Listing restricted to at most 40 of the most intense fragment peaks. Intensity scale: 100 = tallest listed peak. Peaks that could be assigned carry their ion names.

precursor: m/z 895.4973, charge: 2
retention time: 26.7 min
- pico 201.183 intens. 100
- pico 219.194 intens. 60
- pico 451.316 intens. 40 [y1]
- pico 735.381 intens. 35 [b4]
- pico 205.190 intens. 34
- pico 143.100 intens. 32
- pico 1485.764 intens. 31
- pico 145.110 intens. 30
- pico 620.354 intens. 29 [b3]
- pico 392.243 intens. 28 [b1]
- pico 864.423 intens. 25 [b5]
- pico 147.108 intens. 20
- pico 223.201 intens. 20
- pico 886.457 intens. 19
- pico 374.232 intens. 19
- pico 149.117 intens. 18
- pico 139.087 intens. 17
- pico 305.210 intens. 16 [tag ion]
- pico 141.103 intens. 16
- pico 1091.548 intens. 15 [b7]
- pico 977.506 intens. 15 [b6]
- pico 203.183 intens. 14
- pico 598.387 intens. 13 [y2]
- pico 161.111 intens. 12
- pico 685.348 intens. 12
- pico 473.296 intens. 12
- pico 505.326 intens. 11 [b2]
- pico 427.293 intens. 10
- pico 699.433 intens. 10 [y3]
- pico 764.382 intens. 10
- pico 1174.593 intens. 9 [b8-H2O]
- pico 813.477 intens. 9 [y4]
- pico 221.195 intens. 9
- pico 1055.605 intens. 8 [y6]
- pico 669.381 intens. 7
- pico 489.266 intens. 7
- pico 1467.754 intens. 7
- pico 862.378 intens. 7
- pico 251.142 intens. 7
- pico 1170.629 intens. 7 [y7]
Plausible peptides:
1) (itraq8)-SLDDELNTFK(itraq8) [fairly confident]
Calculated mass: 1788.9719 Da | Order not shown by the fragments: none

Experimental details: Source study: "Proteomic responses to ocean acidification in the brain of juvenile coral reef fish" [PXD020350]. The analysed material came from Acanthochromis polyacanthus. The study examines how elevated CO2 (short-term, long-term developmental and inter-generational exposure) affects the brain proteome of 5-week-old juvenile spiny damselfish whose parents were either behaviourally sensitive or tolerant to elevated CO2. Pools of three brains per treatment and parental phenotype were labelled with iTRAQ 8-plex, giving two experiments (two family lines) each mixing four CO2 treatments for two parental phenotypes. Sample conditions: material: whole brain; time: juvenile, 5 weeks old; extract: protein, tryptic peptides, SCX fractionated; mixed channels: control and elevated CO2 (short-term, long-term, inter-generational) for sensitive and tolerant parental phenotypes. The sample was digested using trypsin. Instrument = Q Exactive HF.